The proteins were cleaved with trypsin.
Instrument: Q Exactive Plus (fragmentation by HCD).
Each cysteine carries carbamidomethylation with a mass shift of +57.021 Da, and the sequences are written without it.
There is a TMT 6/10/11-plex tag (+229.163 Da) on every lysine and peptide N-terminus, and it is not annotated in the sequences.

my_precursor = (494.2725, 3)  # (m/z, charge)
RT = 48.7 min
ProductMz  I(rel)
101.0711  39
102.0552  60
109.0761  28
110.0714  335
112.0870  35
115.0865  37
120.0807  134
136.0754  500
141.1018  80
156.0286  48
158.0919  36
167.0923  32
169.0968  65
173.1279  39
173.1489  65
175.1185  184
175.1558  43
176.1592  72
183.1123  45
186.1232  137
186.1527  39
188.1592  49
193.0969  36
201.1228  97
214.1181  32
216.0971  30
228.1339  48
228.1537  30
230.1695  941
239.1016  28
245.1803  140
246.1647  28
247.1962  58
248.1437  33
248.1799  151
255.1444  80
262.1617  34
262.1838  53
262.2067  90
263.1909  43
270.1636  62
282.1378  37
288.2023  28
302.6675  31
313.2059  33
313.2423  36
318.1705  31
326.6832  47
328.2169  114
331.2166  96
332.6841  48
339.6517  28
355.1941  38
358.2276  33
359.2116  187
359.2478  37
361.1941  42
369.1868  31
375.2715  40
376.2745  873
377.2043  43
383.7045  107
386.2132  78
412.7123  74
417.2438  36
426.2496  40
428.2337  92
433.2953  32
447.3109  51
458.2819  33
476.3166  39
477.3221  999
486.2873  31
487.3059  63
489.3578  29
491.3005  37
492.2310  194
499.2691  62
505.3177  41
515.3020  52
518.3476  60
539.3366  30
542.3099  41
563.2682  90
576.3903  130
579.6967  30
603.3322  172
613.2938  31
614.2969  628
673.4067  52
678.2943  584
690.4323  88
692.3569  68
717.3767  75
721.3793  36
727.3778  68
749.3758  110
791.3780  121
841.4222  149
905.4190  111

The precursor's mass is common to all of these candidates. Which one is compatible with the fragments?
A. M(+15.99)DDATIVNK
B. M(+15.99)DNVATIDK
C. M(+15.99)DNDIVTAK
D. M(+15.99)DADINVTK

Answer: D

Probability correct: 99%
Marked peaks: intact tag = 230.1695; y1-NH3 = 359.2478; y1 = 376.2745; b1 = 377.2043; b2-CH4SO = 428.2337; y2 = 477.3221; y7-H2O 2+ = 486.2873; b2 = 492.2310; b3-CH4SO = 499.2691; b3 = 563.2682; y3 = 576.3903; b4-CH4SO = 614.2969; y4-NH3 = 673.4067; b4 = 678.2943; y4 = 690.4323; b5-CH4SO = 727.3778; b5 = 791.3780; b6-CH4SO = 841.4222; b6 = 905.4190